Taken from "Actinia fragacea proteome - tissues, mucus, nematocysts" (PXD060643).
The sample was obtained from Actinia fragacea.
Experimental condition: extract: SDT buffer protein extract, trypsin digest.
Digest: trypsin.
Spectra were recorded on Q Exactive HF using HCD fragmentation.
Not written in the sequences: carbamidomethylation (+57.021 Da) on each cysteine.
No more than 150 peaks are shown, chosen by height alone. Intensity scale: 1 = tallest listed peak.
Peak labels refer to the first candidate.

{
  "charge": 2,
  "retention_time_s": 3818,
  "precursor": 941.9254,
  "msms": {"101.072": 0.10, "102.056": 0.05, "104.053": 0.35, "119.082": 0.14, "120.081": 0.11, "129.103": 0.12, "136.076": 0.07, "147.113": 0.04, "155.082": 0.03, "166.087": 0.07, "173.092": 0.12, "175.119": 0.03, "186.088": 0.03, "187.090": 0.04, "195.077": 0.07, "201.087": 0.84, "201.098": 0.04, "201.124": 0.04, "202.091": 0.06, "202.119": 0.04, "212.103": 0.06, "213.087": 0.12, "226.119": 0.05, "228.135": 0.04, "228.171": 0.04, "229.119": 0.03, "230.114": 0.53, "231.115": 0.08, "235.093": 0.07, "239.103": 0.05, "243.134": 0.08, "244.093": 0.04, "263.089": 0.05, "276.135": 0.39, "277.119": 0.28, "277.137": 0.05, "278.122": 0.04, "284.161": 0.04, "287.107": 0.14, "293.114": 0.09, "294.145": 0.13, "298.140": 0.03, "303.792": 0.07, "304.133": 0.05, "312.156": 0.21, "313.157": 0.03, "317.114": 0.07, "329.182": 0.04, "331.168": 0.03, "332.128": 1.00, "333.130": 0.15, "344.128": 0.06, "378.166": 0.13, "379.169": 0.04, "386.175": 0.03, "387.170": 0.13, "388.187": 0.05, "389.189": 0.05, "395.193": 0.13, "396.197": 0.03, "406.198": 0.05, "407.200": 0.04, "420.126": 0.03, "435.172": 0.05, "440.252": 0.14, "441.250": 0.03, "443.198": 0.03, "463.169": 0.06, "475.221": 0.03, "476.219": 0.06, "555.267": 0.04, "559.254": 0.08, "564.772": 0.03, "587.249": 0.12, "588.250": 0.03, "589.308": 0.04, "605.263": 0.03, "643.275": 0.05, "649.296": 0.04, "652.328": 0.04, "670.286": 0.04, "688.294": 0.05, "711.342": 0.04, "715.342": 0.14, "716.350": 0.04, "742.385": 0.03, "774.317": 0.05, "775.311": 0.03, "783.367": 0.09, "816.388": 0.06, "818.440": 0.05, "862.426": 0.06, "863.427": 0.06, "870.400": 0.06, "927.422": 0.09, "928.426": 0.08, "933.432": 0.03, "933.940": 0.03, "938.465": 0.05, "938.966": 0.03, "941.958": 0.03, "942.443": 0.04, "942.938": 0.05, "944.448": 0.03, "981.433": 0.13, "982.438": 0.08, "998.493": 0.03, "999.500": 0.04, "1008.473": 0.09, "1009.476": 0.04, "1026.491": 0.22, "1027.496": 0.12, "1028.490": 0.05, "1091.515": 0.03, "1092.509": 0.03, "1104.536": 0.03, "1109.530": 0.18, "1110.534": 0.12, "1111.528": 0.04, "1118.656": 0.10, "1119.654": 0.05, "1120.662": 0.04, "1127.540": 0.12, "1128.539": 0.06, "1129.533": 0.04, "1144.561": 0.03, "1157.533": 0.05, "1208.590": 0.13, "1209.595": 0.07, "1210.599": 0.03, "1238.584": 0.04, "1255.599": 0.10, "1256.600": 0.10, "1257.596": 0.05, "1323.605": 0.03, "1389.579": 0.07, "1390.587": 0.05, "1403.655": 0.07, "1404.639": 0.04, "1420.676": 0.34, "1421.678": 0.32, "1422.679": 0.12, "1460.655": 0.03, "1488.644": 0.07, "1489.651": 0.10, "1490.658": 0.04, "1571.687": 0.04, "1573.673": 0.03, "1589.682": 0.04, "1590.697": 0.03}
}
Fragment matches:
166.087	y1
294.145	y2
395.193	y3
981.433	y9
1109.530	y10
555.267	y10++
1208.590	y11
1420.676	y13
201.087	b2
332.128	b3
463.169	b4
774.317	b7
1389.579	b13
1488.644	b14
276.135	y2-H2O
277.119	y2-NH3
378.166	y3-NH3
1091.515	y10-H2O
1092.509	y10-NH3
1403.655	y13-NH3
443.198	b8-NH3++
1571.687	b15-H2O
173.092	a2
304.133	a3
435.172	a4
1460.655	a14
201.124	internal-VT
202.119	internal-TQ-CO
212.103	internal-TQ-H2O
213.087	internal-PD
228.171	internal-VK
230.114	internal-TQ
235.093	internal-MM-CO
263.089	internal-MM
312.156	internal-PDV
329.182	internal-VTQ
344.128	internal-MPD
440.252	internal-PDVK
587.249	internal-PDMSGV
652.328	internal-PDVKPD
101.072	Q immonium
102.056	E immonium
104.053	M immonium
120.081	F immonium
202.091	b2 isotope
231.115	internal-TQ isotope
277.137	y2-H2O isotope
278.122	y2-NH3 isotope
313.157	internal-PDV isotope
333.130	b3 isotope
379.169	y3-NH3 isotope
396.197	y3 isotope
441.250	internal-PDVK isotope
588.250	internal-PDMSGV isotope
982.438	y9 isotope
1110.534	y10 isotope
1111.528	y10 2nd isotope
1209.595	y11 isotope
1210.599	y11 2nd isotope
1390.587	b13 isotope
1421.678	y13 isotope
1422.679	y13 2nd isotope
1489.651	b14 isotope
1490.658	b14 2nd isotope
Peptide call: AEMMPDVKPDMSGVTQF
Confidence: very high
Mods: none | Chemical formula: C80H127N19O27S3 | Intensity explained: 63% | Bonds covered: 10 of 16 | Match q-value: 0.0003 | Source protein: Microtubule-associated protein futsch-like (LOC116298974, A0A6P8ICI1) | Location: 115-131 | Neutral mass: 1881.836 Da